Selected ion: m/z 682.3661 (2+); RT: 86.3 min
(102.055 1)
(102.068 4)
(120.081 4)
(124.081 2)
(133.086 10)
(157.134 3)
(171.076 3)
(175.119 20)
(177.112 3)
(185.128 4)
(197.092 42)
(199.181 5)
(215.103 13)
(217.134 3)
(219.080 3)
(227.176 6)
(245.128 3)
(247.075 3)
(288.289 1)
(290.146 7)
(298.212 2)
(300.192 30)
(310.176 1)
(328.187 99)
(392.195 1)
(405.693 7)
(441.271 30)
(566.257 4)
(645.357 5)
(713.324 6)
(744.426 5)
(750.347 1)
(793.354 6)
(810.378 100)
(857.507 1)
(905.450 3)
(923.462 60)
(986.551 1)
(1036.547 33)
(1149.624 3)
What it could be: {"[+42.0106]-TALILPFFEDR": "99%"}
PTMs: acetylation on the N-terminus | Intensity explained: 92% | Cleavages seen: 8 of 10 | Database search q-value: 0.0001 | From protein: PatA subfamily (slr1594, P72972) | Species: Synechocystis sp. | Measured neutral mass: 1362.718 Da | Stretches of unproven order: T1-A2, F8-E9
Assigned peaks: y6 810.378, b3 328.187, y7 923.462, b2-H2O 197.092, y8 1036.547, b4 441.271, a3 300.192, y1 175.119, b2 215.103, y6^2 405.693, y2 290.146, y5 713.324, y6-NH3 793.354, internal-LI 227.176, internal-LI-CO 199.181, imm F 120.081, y4 566.257, internal-AL 185.128, y7-H2O 905.450, internal-PF 245.128, internal-PF-CO 217.134, internal-AL-CO 157.134, y9 1149.624, internal-ALI 298.212, imm E 102.055, b3-H2O 310.176, internal-PFF 392.195

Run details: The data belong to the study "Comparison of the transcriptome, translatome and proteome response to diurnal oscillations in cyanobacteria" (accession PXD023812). Organism of origin: Synechocystis sp. PCC 6803 substr. GT-I. The sample: strain: PCC 6803 substrain GT-I; material: cells; medium: BG-11; setting: turbidostat photobioreactor, artificial day-night light regime, 7% CO2. Digestion was done with trypsin. For these measurements the instrument was Q Exactive HF and fragmentation was done by HCD.